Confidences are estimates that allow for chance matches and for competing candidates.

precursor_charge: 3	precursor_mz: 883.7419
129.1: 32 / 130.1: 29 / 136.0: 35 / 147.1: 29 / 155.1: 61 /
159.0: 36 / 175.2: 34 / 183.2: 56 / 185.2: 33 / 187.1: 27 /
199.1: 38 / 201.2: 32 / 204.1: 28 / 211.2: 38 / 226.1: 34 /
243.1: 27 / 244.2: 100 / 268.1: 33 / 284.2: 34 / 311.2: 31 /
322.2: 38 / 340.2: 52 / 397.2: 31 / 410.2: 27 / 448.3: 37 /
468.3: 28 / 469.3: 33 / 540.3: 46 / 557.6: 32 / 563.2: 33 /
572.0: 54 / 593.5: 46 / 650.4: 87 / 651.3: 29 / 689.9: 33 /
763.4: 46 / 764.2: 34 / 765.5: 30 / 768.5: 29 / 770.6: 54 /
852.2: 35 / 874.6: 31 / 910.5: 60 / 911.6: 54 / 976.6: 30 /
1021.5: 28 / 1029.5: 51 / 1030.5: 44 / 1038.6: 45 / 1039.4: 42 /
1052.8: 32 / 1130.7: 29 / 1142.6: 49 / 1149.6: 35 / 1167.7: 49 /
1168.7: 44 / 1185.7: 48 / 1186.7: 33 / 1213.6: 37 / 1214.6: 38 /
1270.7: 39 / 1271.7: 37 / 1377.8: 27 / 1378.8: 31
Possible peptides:
1. AIHM[Oxidation]ALDCCGIAGPLEQFISDTCPK (prob. 99%)
PTMs: oxidation on M4; Chemical formula: C113H181N29O36S4; Calculated mass: 2648.2107 Da; Backbone bonds with an ion: 15 of 24; Protein: CD9 antigen (Cd9, P40240); Protein positions: 143-167; Taxon: Mus musculus; Neutral mass: 2648.204 Da
Fragment annotation:
* 244.2 = y_2
* 650.4 = y_6
* 910.5 = y_8
* 1167.7 = y_10
* 763.4 = y_7
* 540.3 = b_5
* 1038.6 = y_9
* 1168.7 = y_10 isotope
* 322.2 = b_3
* 448.3 = y_4
* 563.2 = y_5
* 469.3 = b_4
* 185.2 = b_2
* 147.1 = y_1
* 651.3 = y_6 isotope
* 768.5 = b_7
* 1021.5 = y_9-NH3
* 1377.8 = y_12

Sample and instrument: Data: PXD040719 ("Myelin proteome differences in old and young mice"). Sample: Mus musculus. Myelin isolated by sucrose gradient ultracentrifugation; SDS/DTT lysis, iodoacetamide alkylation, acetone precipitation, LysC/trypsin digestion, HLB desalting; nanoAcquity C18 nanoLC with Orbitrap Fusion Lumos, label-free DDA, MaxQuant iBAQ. Cleavage enzyme: trypsin. Acquisition details: instrument Orbitrap Fusion Lumos, fragmentation HCD. The fragment scans are low resolution (about ±0.5 m/z).